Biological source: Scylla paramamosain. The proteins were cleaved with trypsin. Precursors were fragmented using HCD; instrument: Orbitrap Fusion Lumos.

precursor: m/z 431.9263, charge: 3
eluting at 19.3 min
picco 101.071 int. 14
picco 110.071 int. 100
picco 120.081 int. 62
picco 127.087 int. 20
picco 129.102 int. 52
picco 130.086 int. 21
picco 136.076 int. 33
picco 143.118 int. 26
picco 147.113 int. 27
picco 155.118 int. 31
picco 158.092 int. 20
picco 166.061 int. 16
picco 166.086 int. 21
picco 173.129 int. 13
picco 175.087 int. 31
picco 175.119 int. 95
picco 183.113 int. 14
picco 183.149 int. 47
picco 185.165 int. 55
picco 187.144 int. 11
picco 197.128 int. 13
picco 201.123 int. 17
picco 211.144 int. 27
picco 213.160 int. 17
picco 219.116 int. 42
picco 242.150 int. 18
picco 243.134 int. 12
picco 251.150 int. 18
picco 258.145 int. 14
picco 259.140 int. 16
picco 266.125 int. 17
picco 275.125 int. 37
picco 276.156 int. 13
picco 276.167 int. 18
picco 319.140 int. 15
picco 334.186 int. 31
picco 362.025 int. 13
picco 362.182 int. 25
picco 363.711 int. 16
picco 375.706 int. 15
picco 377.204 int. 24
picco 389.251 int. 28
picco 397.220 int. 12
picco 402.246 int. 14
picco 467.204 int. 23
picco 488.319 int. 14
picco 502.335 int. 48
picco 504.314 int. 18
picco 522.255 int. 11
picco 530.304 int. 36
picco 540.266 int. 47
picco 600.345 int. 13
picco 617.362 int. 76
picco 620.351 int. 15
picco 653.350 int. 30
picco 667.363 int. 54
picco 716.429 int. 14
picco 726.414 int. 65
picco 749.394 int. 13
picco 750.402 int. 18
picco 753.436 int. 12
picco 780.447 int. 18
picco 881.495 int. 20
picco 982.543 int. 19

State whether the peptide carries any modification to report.
Nope.

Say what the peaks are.
175.119: y1
402.246: y3
530.304: y4
667.363: y5
334.186: y5²⁺
780.447: y6
881.495: y7
982.543: y8
213.160: b2
158.092: y1-NH3
185.165: a2
101.071: imm. Q
110.071: imm. H

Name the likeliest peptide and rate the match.
VLVTTIHQNLR
Certainty: 99%
Could also be: n/a

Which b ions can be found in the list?
b2.